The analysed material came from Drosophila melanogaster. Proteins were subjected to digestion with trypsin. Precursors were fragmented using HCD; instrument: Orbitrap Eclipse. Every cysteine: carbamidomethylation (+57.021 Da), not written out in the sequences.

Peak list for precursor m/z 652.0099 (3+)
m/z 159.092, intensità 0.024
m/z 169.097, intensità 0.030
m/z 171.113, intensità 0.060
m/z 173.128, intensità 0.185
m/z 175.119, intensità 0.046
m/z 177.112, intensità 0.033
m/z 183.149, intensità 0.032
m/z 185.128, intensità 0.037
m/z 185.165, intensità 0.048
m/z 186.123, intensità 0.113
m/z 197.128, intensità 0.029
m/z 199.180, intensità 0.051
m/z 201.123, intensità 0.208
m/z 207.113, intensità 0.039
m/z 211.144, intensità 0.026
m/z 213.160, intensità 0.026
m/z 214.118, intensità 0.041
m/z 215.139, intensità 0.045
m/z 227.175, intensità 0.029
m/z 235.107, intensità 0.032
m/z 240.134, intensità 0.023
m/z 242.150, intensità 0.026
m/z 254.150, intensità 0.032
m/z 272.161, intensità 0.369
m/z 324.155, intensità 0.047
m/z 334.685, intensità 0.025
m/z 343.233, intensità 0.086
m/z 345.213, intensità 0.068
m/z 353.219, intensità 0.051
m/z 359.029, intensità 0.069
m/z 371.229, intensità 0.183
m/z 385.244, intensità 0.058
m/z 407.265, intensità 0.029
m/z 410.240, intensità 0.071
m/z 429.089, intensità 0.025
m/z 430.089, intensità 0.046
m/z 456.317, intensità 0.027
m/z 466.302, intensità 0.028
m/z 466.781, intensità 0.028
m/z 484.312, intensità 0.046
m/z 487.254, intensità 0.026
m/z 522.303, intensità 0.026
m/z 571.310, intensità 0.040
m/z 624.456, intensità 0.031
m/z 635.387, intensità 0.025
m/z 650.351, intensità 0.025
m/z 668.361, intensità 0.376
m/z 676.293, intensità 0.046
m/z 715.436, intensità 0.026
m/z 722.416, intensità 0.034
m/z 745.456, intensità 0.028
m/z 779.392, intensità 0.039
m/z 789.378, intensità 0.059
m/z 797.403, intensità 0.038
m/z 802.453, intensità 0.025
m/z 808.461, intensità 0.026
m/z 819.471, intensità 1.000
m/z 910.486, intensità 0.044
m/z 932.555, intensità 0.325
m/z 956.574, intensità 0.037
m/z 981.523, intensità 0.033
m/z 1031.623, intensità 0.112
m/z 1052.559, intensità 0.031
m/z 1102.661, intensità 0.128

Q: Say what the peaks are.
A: 186.123 [a2+], 214.118 [b2+], 334.685 [y6++], 345.213 [y3+], 571.310 [y5+], 650.351 [y6-H2O+], 668.361 [y6+], 676.293 [b6+], 779.392 [y7-H2O+], 789.378 [b7+], 797.403 [y7+], 910.486 [y8+], 981.523 [y9+], 1052.559 [y10+]

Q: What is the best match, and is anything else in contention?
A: NVFDEAILAALEPPEPTK 99%